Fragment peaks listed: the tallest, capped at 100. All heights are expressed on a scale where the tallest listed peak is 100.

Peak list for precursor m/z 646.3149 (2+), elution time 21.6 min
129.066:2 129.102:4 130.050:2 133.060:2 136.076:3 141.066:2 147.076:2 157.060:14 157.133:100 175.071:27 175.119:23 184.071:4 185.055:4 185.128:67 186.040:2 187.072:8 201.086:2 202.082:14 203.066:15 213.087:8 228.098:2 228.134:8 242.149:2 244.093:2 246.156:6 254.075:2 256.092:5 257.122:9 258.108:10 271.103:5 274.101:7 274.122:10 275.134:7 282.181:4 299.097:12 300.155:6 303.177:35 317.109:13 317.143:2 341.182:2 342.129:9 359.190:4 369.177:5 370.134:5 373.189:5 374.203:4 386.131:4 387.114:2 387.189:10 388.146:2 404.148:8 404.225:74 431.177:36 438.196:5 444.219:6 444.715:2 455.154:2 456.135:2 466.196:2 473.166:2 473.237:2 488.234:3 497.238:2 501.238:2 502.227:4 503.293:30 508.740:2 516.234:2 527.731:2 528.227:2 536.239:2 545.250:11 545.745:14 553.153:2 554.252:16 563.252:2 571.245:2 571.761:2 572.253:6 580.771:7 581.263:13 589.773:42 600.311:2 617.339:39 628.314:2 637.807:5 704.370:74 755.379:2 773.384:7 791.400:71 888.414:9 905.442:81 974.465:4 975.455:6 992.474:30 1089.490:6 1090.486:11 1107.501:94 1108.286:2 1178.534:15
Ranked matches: {"LAN[Deamidated]SNSSNVTGAR": "99%"}
Formula: C50H86N18O22; Calculated monoisotopic mass: 1290.6164 Da; Bond coverage: 12 of 12; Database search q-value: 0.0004; Protein's organism: Giardia intestinalis
Marked peaks:
a2: 157.13
y11: 1107.50
y9: 905.44
y7: 704.37
y4: 404.23
y8: 791.40
b2: 185.13
y12 2+: 589.77
y6: 617.34
y3: 303.18
y5: 503.29
y10: 992.47
int. SS: 175.07
y1: 175.12
y11 2+: 554.25
int. N[Deamidated]S: 203.07
y12: 1178.53
y11-NH3 2+: 545.75
int. SN: 202.08
int. SS-H2O: 157.06
y12-NH3 2+: 581.26
int. N[Deamidated]SN: 317.11
int. N[Deamidated]SN-H2O: 299.10
y11-H2O 2+: 545.25
b4: 387.19
int. AN[Deamidated]: 187.07
y12-H2O 2+: 580.77
int. AN[Deamidated]S: 274.10
y8-H2O: 773.38
b3: 300.16
y2: 246.16
y9-H2O 2+: 444.22
y10-NH3: 975.46
y11-H2O: 1089.49
int. AN[Deamidated]S-H2O: 256.09
b4-H2O: 369.18
precursor-NH3 2+: 637.81
int. N[Deamidated]S-H2O: 185.06
a4: 359.19
y10-H2O: 974.47
int. SN-H2O: 184.07
int. SS-CO: 147.08
y9-NH3 2+: 444.72
int. GA: 129.07
int. AN[Deamidated]SN: 388.15
y6-NH3: 600.31

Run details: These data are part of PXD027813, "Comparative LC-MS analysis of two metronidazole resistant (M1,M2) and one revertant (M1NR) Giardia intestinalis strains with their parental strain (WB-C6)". Species: Giardia lamblia ATCC 50803. The sample: material: trophozoite cells; medium: TYI-S-33; strain: WB-C6; genotype: parental, metronidazole sensitive. The protein sample was treated with trypsin for digestion. The mass spectrometer used was Q Exactive Plus, with HCD as the fragmentation method.